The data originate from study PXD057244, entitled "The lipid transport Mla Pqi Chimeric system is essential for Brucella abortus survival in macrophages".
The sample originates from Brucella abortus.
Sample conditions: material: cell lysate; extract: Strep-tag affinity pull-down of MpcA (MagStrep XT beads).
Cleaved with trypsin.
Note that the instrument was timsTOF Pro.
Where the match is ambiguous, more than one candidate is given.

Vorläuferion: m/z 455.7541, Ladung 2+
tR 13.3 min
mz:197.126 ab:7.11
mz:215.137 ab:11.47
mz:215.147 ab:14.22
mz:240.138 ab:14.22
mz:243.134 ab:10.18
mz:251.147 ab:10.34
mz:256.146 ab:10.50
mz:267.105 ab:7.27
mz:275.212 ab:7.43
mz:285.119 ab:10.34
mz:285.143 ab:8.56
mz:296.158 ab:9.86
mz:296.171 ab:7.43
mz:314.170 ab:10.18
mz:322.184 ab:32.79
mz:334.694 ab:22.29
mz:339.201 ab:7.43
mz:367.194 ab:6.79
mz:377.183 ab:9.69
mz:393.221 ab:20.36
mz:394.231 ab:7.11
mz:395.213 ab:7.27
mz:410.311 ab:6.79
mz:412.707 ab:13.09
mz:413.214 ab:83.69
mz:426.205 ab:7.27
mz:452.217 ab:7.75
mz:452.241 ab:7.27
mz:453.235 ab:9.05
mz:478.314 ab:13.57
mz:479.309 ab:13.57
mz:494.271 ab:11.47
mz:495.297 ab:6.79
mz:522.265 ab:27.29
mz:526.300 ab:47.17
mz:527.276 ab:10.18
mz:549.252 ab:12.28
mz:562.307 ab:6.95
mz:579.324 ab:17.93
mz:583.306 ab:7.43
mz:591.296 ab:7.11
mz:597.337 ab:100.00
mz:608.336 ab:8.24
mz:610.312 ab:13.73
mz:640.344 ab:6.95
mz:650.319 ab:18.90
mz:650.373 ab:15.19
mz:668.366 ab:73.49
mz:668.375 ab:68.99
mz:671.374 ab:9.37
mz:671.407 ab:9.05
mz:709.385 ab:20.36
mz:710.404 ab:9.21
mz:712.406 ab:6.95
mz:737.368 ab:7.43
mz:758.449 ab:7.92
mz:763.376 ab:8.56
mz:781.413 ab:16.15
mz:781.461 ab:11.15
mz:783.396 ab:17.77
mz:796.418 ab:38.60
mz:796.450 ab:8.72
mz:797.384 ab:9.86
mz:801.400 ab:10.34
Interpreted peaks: y_3 +HEK at 413.214 | y_4 +L at 526.300 | y_5 +A at 597.337 | y_6 +A at 668.375 | y_6^2 at 334.694 | y_7 +L at 781.461 | b_2 +EL at 243.134 | b_3 +A at 314.170 | y_5-H2O at 579.324 | y_6-H2O at 650.373 | b_3-H2O at 296.158 | b_4-H2O at 367.194 | a_2 at 215.137
Assignment: ELAALHEK
Estimated probability: 0.99
Mods: none
Intensity explained: 39%
From protein: Iron compound ABC transporter, periplasmic iron (BruAb2_0553, Q578G4)
Species: Brucella abortus
Observed mass: 909.494 Da
Order taken from the database: H6-K8